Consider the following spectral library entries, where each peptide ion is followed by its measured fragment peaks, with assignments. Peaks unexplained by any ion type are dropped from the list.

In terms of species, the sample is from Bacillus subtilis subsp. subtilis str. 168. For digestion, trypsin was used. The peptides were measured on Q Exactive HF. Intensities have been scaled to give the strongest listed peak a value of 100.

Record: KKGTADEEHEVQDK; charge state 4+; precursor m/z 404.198
101.071	5 imm Q
102.055	14 imm E
110.072	36 imm H
129.102	44 b_2 2+
130.086	23 y_1-NH3
147.113	25 y_1
159.076	5 internal GT
199.132	7 b_4-H2O 2+
217.082	5 internal DE-CO
240.171	4 b_2-NH3
244.093	5 internal QD
245.077	6 internal DE
249.098	6 internal EH-H2O
262.140	15 y_2
267.109	7 internal EH
292.655	7 b_6-NH3 2+
372.187	6 y_3-H2O
373.172	8 y_3-NH3
378.188	15 y_6 2+
390.198	5 y_3
399.697	14 precursor-H2O 4+
399.943	100 precursor-NH3 4+
400.194	87 precursor-NH3 4+ 13C
433.704	8 y_7-H2O 2+
442.709	8 y_7 2+
489.266	11 y_4
490.228	6 b_9-NH3 2+
498.225	11 y_8-H2O 2+
507.230	8 y_8 2+
554.749	5 b_10-NH3 2+
564.744	30 y_9 2+
600.262	7 y_10 2+
618.310	8 y_5
755.368	4 y_6
Reliability: very strong